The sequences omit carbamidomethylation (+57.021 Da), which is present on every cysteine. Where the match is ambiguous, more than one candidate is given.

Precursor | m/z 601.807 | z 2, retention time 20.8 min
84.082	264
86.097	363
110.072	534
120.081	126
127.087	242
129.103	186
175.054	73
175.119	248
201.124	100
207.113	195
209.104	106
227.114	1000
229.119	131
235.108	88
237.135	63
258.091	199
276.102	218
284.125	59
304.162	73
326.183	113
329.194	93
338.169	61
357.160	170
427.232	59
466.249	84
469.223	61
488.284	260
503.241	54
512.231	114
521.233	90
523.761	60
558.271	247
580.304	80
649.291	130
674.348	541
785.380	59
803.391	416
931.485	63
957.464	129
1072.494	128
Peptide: not identified

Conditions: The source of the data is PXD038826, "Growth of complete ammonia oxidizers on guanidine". The sample under study is from Candidatus Nitrospira inopinata. Digest: trypsin. How were the spectra acquired? On Q Exactive HF, using HCD.